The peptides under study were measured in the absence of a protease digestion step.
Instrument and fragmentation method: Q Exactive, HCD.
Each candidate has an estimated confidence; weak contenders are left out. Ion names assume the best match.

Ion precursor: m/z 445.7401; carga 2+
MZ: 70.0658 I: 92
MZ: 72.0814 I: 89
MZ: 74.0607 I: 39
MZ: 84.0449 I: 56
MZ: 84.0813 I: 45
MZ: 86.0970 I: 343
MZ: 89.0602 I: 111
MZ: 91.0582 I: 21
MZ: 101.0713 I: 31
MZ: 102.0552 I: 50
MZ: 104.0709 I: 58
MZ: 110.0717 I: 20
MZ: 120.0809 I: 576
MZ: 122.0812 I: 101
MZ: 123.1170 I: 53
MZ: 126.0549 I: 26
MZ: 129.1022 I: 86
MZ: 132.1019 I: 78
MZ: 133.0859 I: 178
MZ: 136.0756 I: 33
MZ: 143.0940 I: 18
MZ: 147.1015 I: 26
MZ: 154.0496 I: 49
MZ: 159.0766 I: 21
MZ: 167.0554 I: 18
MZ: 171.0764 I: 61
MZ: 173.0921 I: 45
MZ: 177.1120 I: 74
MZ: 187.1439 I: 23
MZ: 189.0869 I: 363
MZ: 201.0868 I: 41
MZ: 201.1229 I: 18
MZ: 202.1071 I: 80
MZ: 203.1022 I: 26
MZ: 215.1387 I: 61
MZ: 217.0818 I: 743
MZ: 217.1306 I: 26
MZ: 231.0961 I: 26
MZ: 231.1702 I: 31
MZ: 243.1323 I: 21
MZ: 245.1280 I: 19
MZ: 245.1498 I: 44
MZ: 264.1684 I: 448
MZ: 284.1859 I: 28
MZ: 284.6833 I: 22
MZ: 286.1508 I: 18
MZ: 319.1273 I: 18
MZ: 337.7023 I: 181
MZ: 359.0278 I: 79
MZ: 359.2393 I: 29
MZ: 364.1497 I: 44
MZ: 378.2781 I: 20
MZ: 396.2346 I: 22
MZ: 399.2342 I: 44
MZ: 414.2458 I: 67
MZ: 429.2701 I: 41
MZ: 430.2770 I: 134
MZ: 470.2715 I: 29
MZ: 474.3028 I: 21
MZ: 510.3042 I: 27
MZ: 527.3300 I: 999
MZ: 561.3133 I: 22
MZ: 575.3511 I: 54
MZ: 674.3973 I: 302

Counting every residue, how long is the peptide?
A total of 8 residues.

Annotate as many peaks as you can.
132.10,y1 +L
359.24,y3 +AR
430.28,y4 +A
527.33,y5 +P
264.17,y5++
674.40,y6 +F
337.70,y6++
217.08,b2 +SE
364.15,b3 +F
510.30,y5-NH3
189.09,a2
245.13,FP internal
396.23,PAAR internal
70.07,immonium P
84.04,immonium E-H2O
86.10,immonium L/I
102.06,immonium E
120.08,immonium F

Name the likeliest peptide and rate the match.
SEFPAARL (almost certain)

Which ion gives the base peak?
For m/z 527.3300, the assignment is y5: the last 5 residues (PAARL), charge 1+.

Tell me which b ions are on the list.
b2 and b3.

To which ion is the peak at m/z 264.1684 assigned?
You are looking at y5++ at m/z 264.1684, which corresponds to the last 5 residues (PAARL), charge 2+.

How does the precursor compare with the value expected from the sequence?
m/z (calc) = 445.7402; error = -0.1 ppm.